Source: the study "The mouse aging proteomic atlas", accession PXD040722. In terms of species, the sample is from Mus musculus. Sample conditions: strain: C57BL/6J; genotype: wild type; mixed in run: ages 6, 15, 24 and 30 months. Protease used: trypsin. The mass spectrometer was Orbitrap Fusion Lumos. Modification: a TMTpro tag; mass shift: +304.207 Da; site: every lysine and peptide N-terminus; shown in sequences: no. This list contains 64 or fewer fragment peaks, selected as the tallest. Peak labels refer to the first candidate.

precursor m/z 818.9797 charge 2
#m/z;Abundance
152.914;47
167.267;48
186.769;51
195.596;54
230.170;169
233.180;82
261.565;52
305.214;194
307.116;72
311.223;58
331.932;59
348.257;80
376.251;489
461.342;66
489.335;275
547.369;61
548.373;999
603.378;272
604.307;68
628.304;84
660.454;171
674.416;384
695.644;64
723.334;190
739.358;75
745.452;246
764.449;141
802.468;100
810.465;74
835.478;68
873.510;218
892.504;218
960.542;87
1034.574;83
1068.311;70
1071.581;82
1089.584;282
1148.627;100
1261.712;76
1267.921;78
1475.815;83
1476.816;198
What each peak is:
y2	548.37
y4	764.45
y5	835.48
y6	892.50
y8	1034.57
y9	1148.63
y10	1261.71
b1	376.25
b2	489.34
b3	603.38
b4	674.42
b5	745.45
b6	802.47
b7	873.51
b8	960.54
b9	1089.58
b9-H2O	1071.58
a1	348.26
a2	461.34
parent-NH3^2+	810.47
intact tag	305.21
Potential peptides:
  AINAAGASEPK | secure
Modifications: only the fixed ones; Formula: C59[13C]14H123N15[15N]4O22; Calculated monoisotopic mass: 1635.9441 Da; Error: +0.4 ppm; Bonds covered: 9 of 10; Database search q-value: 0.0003; Taxon: Mus musculus; Neutral mass: 1635.945 Da; Residues the ladder does not order: P10-K11